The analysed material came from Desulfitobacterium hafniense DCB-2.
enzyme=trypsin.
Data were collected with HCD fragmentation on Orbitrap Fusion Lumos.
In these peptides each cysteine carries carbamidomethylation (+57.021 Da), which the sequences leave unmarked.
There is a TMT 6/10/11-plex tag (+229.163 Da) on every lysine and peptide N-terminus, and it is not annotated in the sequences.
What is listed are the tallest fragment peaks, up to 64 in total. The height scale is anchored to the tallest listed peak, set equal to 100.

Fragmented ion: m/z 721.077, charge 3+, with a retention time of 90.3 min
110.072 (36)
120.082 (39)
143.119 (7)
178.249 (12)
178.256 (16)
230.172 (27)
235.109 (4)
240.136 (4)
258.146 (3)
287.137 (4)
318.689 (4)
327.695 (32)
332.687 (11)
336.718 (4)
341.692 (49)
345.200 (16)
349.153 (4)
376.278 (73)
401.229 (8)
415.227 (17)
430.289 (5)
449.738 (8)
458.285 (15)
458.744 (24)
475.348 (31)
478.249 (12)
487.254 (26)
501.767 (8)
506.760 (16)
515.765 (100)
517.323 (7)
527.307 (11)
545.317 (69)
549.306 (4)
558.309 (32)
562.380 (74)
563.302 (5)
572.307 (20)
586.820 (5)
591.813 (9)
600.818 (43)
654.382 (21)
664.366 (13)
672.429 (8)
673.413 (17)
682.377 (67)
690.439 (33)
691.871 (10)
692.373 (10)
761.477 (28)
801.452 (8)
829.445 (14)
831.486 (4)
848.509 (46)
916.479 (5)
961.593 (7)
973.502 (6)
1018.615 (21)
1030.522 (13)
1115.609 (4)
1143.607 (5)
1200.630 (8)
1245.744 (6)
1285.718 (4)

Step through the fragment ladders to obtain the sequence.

The 3+ precursor ion, m/z 721.077, has neutral mass 2160.209 Da.

From a start of water plus a proton (19.018), the y ions read from the C-terminal end:
y1 376.278: +357.260 = K(+229.16)
y2 475.348: +99.070 = V
y3 562.380: +87.032 = S
y4 690.439: +128.059 = Q
y5 761.477: +71.038 = A
y6 848.509: +87.032 = S
y7 961.593: +113.084 = L/I
y8 1018.615: +57.022 = G
y? 1245.744: +227.129 = tentatively A + R, or L/I + N, or Q + V, order unknown
From the final y ion to the whole peptide (MH+): 915.47 = an unassigned stretch

From a start of one proton (1.007), the b ions read from the N-terminal end:
b1 345.200: +344.193 = D with the terminal +229.16
b2 458.285: +113.085 = L/I
b3 545.317: +87.032 = S
b4 682.377: +137.060 = H
b5 829.445: +147.068 = F
b6 916.479: +87.034 = S
b7 973.502: +57.023 = G
b8 1030.522: +57.020 = G
b9 1143.607: +113.085 = L/I
b10 1200.630: +57.023 = G

The peptide that matches is DLSHFSGGLGLSAQSVK, with a calculated mass of 2160.194 Da. Note that the steps do not separate L from I.

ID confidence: 99%
Peak assignments: {"110.07": "imm. H", "120.08": "imm. F", "230.17": "cleaved tag", "235.11": "internal FS", "240.14": "internal GLS-H2O", "258.15": "internal GLS", "287.14": "internal SAQ", "332.69": "b4-H2O++", "336.72": "y4-H2O++", "341.69": "b4++", "345.20": "b1", "349.15": "internal FSGG", "376.28": "y1", "415.23": "b5++", "430.29": "a2", "449.74": "b6-H2O++", "458.29": "b2", "458.74": "b6++", "475.35": "y2", "478.25": "b7-H2O++", "487.25": "b7++", "506.76": "b8-H2O++", "515.77": "b8++", "517.32": "a3", "527.31": "b3-H2O", "545.32": "b3", "562.38": "y3", "563.30": "b9-H2O++", "572.31": "b9++", "591.81": "b10-H2O++", "600.82": "b10++", "654.38": "a4", "664.37": "b4-H2O", "672.43": "y4-H2O", "673.41": "y4-NH3", "682.38": "b4", "690.44": "y4", "691.87": "b12-H2O++", "692.37": "b12-H2O++ isotope", "761.48": "y5", "801.45": "a5", "829.45": "b5", "831.49": "y6-NH3", "848.51": "y6", "916.48": "b6", "961.59": "y7", "973.50": "b7", "1018.62": "y8", "1030.52": "b8", "1115.61": "a9", "1143.61": "b9", "1200.63": "b10", "1245.74": "y11"}